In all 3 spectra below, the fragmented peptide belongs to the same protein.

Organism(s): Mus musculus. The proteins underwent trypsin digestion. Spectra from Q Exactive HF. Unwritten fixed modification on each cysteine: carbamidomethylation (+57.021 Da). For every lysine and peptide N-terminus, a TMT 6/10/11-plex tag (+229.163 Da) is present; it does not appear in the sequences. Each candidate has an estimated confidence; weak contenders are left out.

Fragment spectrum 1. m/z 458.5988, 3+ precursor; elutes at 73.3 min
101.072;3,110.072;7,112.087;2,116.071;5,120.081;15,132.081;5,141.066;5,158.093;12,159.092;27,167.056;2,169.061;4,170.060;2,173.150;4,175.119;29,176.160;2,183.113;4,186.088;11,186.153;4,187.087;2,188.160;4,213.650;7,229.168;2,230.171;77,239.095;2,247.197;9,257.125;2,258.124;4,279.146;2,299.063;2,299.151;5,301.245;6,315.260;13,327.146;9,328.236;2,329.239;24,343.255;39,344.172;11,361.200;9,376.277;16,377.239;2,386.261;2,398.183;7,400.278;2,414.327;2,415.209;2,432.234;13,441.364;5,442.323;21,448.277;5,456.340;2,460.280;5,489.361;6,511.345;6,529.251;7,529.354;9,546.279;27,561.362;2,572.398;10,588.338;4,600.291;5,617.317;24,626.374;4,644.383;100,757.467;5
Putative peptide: LVSDIANAWR [99%]
Peaks accounted for: 175.119 y1, 361.200 y2, 432.234 y3, 546.279 y4, 617.317 y5, 343.255 b1, 442.323 b2, 529.354 b3, 644.383 b4, 757.467 b5, 158.093 y1-NH3, 344.172 y2-NH3, 415.209 y3-NH3, 529.251 y4-NH3, 600.291 y5-NH3, 511.345 b3-H2O, 626.374 b4-H2O, 315.260 a1, 414.327 a2, 186.088 internal-AN, 257.125 internal-ANA, 258.124 internal-AW, 112.087 imm. R-NH3, 159.092 imm. W, 230.171 cleaved tag

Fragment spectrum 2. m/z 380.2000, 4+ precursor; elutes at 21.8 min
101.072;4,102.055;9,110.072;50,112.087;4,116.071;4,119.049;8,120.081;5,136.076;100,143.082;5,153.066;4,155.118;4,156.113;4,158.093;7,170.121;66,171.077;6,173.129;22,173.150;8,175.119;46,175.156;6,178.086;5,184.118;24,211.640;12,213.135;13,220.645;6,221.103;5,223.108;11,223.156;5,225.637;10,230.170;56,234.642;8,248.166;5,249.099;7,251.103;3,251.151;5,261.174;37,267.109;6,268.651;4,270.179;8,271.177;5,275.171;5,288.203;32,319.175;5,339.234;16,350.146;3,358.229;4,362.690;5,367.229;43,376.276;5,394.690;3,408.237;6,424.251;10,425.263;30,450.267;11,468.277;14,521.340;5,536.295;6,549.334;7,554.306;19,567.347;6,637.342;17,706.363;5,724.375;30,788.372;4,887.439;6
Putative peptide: HTVYSM(+15.99)EHIR [99%]
Peaks accounted for: 175.119 y1, 288.203 y2, 425.263 y3, 213.135 y3++, 554.306 y4, 788.372 y6, 394.690 y6++, 367.229 b1, 184.118 b1++, 468.277 b2, 234.642 b2++, 567.347 b3, 158.093 y1-NH3, 271.177 y2-NH3, 408.237 y3-NH3, 536.295 y4-H2O, 268.651 y4-H2O++, 637.342 y5-CH4SO, 724.375 y6-CH4SO, 362.690 y6-CH4SO++, 887.439 y7-CH4SO, 450.267 b2-H2O, 225.637 b2-H2O++, 549.334 b3-H2O, 275.171 b3-H2O++, 339.234 a1, 223.108 internal-YS-CO, 223.156 internal-HI-CO, 249.099 internal-EH-H2O, 251.103 internal-YS, 251.151 internal-HI, 267.109 internal-EH, 102.055 imm. E, 110.072 imm. H, 112.087 imm. R-NH3, 136.076 imm. Y, 230.170 cleaved tag

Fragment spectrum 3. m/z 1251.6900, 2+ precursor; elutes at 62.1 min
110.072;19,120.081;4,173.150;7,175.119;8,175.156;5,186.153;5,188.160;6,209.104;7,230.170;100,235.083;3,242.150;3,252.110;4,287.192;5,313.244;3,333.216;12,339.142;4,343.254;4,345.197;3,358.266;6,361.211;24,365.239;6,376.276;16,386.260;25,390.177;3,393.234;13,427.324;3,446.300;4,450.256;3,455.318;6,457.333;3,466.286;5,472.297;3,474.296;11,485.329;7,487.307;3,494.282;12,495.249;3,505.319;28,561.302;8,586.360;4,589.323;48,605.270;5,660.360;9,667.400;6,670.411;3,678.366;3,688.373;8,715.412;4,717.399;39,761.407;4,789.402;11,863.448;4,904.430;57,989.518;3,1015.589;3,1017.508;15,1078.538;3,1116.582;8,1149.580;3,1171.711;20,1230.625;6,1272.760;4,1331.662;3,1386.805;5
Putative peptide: MLDAEDIVNTPKPDEK [99%]
Peaks accounted for: 376.276 y1, 505.319 y2, 717.399 y4, 1171.711 y6, 1272.760 y7, 1386.805 y8, 361.211 b1, 474.296 b2, 589.323 b3, 660.360 b4, 789.402 b5, 904.430 b6, 1017.508 b7, 1116.582 b8, 1230.625 b9, 1331.662 b10, 358.266 y1-H2O, 487.307 y2-H2O, 333.216 a1, 446.300 a2, 761.407 a5, 989.518 a7, 427.324 internal-PK-CO, 455.318 internal-PK, 667.400 internal-PKPD, 670.411 internal-NTPK, 230.170 cleaved tag

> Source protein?
Alpha-actinin-3 (Actn3, O88990).

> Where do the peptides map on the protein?
MLDAEDIVNTPKPDEK (234-249), LVSDIANAWR (373-382), HTVYSMEHIR (718-727).

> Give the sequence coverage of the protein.
36 of 900 amino acid residues (4%).